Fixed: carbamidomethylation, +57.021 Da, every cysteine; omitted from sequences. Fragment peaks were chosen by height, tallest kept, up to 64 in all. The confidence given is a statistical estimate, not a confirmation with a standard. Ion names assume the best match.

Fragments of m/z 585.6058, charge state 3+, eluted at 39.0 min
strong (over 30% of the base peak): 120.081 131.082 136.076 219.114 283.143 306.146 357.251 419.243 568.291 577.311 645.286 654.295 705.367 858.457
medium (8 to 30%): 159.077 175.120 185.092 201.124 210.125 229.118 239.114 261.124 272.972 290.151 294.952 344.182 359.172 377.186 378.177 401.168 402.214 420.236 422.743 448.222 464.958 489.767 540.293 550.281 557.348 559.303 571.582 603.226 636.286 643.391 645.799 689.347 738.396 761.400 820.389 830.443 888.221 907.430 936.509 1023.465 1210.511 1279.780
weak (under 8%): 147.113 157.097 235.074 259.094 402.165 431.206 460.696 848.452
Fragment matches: 120.08: immonium F | 131.08: a2 | 157.10: internal PS-CO | 159.08: b2 | 175.12: y1 | 185.09: internal PS | 210.13: y3 2+ | 219.11: internal AF | 290.15: internal AFA | 306.15: b3 | 344.18: y6-H2O 2+ | 359.17: b4-H2O | 377.19: b4 | 401.17: internal PSTD | 402.17: internal DQGT | 402.21: y3-NH3 | 419.24: y3 | 448.22: b5 | 559.30: y5-H2O | 577.31: y5 | 603.23: internal PSTDSD | 645.29: y12-H2O 2+ | 654.30: y12 2+ | 705.37: y6 | 820.39: y7 | 907.43: y8
Proposed peptide: SAFAAPSTDSDQGTPFR (confident)
Molecular formula: C75H111N21O28
Theoretical neutral mass: 1753.7907 Da
Precursor mass error: +2.7 ppm
Matched intensity: 58%
Bonds covered: 10 of 16
Observed mass: 1753.796 Da
Residues the ladder does not order: S1-A2, P6-D9, G13-T14, P15-F16

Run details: The material is from Homo sapiens. The proteins had been digested by trypsin. Method used for fragmentation: HCD.